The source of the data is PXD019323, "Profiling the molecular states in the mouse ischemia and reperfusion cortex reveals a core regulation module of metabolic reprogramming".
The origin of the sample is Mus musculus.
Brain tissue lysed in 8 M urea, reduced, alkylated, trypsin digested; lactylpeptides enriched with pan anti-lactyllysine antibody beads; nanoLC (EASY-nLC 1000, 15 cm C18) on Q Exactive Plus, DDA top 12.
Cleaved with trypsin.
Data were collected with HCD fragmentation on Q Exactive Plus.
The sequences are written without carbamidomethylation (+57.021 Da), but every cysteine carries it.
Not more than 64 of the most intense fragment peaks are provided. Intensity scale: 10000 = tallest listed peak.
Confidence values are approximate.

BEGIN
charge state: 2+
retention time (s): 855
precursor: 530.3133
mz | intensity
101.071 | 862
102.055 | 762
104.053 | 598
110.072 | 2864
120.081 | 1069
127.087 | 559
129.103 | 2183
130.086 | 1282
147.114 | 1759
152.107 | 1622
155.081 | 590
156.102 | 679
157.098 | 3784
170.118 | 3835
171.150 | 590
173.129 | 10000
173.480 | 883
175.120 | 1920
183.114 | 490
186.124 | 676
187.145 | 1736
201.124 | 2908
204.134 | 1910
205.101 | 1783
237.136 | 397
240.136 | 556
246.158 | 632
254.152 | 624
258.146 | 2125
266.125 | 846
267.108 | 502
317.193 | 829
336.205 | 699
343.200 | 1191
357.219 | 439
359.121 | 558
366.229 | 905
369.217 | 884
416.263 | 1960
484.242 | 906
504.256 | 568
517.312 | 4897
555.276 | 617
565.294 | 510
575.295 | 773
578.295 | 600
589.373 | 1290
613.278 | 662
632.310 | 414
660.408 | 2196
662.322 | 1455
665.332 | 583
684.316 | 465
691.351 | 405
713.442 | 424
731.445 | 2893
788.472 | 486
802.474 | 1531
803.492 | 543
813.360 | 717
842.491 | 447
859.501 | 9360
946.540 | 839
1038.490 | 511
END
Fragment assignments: 173.129 is a2, 175.120 is y1, 183.114 is b2-H2O, 201.124 is b2, 240.136 is b3-H2O, 246.158 is y2, 258.146 is b3, 317.193 is y3, 343.200 is int GAK[hydroxyisobutyryl], 357.219 is y6-H2O++, 366.229 is y6++, 416.263 is y4, 517.312 is y5, 713.442 is y6-H2O, 731.445 is y6, 802.474 is y7, 859.501 is y8
Peptide: SLGAK[hydroxyisobutyryl]TVAAR (prob. 0.90)
PTMs: hydroxyisobutyrylation on K5
Molecular formula: C45H82N14O15
Calculated mass: 1058.6084 Da
Stretches of unproven order: S1-L2